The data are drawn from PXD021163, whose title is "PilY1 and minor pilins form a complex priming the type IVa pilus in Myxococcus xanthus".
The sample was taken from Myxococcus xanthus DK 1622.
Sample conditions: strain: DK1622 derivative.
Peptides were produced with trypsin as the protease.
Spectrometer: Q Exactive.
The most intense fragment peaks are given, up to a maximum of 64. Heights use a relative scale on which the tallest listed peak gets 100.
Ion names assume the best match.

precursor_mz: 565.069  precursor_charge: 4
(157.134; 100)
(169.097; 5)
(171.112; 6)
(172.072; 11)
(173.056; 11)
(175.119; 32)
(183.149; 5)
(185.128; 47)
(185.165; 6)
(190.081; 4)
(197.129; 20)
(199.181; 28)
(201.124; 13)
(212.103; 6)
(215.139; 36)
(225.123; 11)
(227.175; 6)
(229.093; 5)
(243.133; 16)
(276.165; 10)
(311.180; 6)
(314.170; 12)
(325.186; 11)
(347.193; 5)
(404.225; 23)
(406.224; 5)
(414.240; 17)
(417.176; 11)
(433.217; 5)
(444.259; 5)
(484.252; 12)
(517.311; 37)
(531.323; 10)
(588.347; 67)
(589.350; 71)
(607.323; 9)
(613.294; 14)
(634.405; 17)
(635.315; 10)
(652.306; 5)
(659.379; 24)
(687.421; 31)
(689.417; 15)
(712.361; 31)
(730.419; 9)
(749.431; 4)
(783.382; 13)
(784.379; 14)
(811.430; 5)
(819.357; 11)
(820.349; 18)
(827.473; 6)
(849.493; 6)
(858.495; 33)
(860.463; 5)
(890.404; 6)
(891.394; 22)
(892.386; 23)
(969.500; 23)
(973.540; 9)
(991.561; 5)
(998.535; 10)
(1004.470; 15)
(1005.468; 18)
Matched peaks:
347.193	y3
484.252	y4
613.294	y5
712.361	y6
811.430	y7
406.224	y7^2
969.500	y9
858.495	y16^2
185.128	b2
314.170	b3
588.347	b11^2
991.561	b19^2
849.493	y16-18^2
157.134	a2
311.180	PGR internal
634.405	PGRPLL internal
Best match: ALELDPGRPLLLGTVVEHAEK
Assignment confidence: 0.99
PTMs: none
Monoisotopic mass: 2256.2478 Da
Matched intensity: 36%
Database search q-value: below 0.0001
Protein match: Adventurous gliding motility protein AgmK (agmK, Q1D2V1)
Species: Myxococcus xanthus
Observed mass: 2256.247 Da
Order not fixed by the main ion series: A1-L2, L4-D5, P6-L11, G13-T14, E20-K21